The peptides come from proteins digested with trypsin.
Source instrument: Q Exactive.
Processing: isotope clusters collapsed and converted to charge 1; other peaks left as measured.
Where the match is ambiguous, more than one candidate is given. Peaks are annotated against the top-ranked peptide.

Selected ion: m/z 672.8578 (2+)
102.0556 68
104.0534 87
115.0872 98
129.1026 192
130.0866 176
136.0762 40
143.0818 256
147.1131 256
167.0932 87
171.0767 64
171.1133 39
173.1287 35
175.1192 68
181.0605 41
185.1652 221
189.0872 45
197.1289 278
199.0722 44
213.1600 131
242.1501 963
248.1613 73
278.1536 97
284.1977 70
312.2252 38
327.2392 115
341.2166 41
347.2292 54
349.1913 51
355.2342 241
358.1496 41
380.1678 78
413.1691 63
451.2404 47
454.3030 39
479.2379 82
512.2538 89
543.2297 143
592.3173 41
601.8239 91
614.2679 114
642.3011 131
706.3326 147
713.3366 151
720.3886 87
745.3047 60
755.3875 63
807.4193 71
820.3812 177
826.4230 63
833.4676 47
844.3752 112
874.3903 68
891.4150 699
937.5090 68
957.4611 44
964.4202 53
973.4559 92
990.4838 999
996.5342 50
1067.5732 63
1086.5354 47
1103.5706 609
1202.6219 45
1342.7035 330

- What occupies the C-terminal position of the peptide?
  K, that is, lysine.

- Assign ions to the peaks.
  147.1131 is y1 +K, 278.1536 is y2 +M, 349.1913 is y3 +A, 512.2538 is y4 +Y, 706.3326 is y5 +H[Carbamidomethyl], 820.3812 is y6 +N, 891.4150 is y7 +A, 990.4838 is y8 +V, 1103.5706 is y9 +I, 601.8239 is y10^2 +V, 143.0818 is b2 +AA, 242.1501 is b3 +V, 355.2342 is b4 +I, 454.3030 is b5 +V, 833.4676 is b8 +ANH[Carbamidomethyl], 996.5342 is b9 +Y, 1067.5732 is b10 +A, 129.1026 is y1-18, 130.0866 is y1-17, 874.3903 is y7-17, 973.4559 is y8-17, 1086.5354 is y9-17, 115.0872 is a2, 327.2392 is a4, 171.1133 is int. AV, 185.1652 is int. VI-28, 213.1600 is int. VI, 284.1977 is int. AVI, 358.1496 is int. H[Carbamidomethyl]Y, 380.1678 is int. ANH[Carbamidomethyl], 479.2379 is int. VANH[Carbamidomethyl], 543.2297 is int. ANH[Carbamidomethyl]Y, 104.0534 is imm(M), 136.0762 is imm(Y)

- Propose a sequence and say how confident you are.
  AAVIVANH[Carbamidomethyl]YAMK
Assignment confidence: good, 90%

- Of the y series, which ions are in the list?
  y1, y2, y3, y4, y5, y6, y7, y8, y9 and y10.

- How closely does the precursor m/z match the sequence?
  Calculated m/z 672.8583 implies an error of -0.7 ppm.